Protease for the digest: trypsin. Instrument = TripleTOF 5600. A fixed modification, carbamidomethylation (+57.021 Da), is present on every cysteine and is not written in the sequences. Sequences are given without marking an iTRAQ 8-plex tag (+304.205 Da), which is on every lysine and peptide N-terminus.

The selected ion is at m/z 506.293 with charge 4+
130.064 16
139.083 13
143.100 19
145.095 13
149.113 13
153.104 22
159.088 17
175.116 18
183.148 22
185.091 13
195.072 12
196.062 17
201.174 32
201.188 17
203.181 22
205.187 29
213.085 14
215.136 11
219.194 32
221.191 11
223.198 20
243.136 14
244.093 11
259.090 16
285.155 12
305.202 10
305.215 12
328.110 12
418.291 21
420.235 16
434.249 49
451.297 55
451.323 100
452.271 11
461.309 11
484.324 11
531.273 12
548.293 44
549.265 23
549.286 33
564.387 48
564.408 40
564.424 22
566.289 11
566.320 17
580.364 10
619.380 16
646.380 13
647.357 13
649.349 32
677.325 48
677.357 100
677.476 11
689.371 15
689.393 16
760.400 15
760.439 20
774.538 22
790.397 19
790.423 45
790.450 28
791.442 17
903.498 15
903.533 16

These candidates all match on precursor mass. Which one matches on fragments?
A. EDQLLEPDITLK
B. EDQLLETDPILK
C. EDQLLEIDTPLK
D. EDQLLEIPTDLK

B; EDQLLETDPILK. Matching b and y ions: 6 for A, 8 for B, 6 for C and 6 for D.

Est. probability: 0.99
What each peak is:
b1 434.25
y1 451.32
b2-H2O 531.27
b2 549.29
y2 564.41
a3 649.35
y3 677.48
y4 774.54
b4 790.42
b5 903.50